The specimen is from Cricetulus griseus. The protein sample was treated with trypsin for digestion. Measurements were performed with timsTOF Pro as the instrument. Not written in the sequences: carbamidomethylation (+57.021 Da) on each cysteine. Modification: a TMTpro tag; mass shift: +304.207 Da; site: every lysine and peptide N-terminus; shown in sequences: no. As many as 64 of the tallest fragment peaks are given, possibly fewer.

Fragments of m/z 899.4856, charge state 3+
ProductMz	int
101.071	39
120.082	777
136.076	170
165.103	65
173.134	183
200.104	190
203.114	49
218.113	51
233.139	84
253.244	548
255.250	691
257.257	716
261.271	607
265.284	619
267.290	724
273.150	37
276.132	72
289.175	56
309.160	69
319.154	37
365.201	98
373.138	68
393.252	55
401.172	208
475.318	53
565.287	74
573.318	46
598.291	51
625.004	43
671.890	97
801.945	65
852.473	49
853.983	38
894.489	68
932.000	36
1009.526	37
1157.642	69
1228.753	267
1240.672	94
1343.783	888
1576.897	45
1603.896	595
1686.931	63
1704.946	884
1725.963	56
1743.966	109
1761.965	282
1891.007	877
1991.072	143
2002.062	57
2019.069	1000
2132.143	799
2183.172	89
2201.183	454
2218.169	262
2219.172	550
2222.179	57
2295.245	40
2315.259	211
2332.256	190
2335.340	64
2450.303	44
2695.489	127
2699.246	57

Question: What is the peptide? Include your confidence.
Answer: AVTGYKDPYTGEQISLFQA - 99%

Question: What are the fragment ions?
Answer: 2019.069 is b13, 1343.783 is b7, 1704.946 is b10, 1891.007 is b12, 2132.143 is b14, 120.082 is immonium F, 1603.896 is b9, 2219.172 is b15, 2201.183 is b15-H2O, 1761.965 is b11, 1228.753 is b6, 2315.259 is b16-NH3, 200.104 is y2-H2O, 2332.256 is b16, 136.076 is immonium Y, 1991.072 is a13, 1743.966 is b11-H2O, 276.132 is int FQ, 1157.642 is b16-H2O^2, 1686.931 is b10-H2O, 475.318 is b2, 218.113 is y2, 101.071 is immonium Q

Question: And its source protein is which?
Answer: Plectin (PLEC, Q9JI55), residues 2699 to 2717; it is shared, with other genes numbering 2.

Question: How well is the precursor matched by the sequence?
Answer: theoretical_mz=899.4858; error=-0.2 ppm.